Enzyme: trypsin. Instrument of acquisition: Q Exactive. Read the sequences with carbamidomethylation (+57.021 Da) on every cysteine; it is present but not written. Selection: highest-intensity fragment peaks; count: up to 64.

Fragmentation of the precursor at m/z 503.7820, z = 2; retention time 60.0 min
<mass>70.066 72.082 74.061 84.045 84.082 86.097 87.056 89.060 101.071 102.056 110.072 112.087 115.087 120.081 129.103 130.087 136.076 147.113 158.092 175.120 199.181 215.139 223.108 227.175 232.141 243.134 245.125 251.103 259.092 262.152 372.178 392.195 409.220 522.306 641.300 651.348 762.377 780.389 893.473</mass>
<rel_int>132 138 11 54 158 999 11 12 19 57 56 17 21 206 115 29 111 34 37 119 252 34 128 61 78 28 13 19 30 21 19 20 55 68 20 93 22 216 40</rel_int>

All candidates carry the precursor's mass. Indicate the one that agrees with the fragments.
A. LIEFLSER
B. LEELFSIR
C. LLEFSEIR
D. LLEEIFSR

It is D, LLEEIFSR. For the b and y ions, the match counts are 5 for A, 5 for B, 5 for C and 8 for D.

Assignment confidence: 98%
Annotation: [(175.12, "y1 +R"), (262.15, "y2 +S"), (409.22, "y3 +F"), (522.31, "y4 +I"), (651.35, "y5 +E"), (780.39, "y6 +E"), (893.47, "y7 +L"), (227.18, "b2 +LL"), (158.09, "y1-NH3"), (245.13, "y2-NH3"), (392.20, "y3-NH3"), (762.38, "y6-H2O"), (199.18, "a2"), (215.14, "LE-CO internal"), (243.13, "LE internal"), (259.09, "EE internal"), (372.18, "LEE internal"), (84.05, "imm. E-H2O"), (86.10, "imm. L/I"), (102.06, "imm. E"), (112.09, "imm. R-NH3"), (120.08, "imm. F")]